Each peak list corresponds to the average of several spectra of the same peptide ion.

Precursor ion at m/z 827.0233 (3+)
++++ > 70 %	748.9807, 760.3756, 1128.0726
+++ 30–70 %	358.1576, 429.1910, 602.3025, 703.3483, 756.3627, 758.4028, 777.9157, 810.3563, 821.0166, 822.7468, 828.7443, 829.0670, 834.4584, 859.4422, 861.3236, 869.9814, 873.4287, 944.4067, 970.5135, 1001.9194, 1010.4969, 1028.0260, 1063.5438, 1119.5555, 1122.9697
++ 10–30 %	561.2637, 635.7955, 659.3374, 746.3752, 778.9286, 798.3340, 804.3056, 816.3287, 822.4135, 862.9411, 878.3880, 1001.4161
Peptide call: SFGWDMHDSFMQHDVQELNR
Estimated confidence: fairly confident
Modified residues: none
Molecular formula: C107H151N31O34S2
Calculated mass: 2478.0481 Da
Residues whose order the peaks leave open: S1-F2, G3-W4, D5-M6, D8-Q12, Q16-R20
Peaks accounted for:
| m/z | ion |
|---|---|
| 659.3374 | y5 |
| 758.4028 | y6 |
| 873.4287 | y7 |
| 1010.4969 | y8 |
| 878.3880 | y14++ |
| 1001.4161 | y16++ |
| 1122.9697 | y18++ |
| 748.9807 | y18+++ |
| 861.3236 | b7 |
| 561.2637 | y9-NH3++ |
| 821.0166 | precursor-H2O+++ |
| 1001.9194 | y16++ isotope |

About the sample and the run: This one is from Zea mays. Ions fragmented via CID.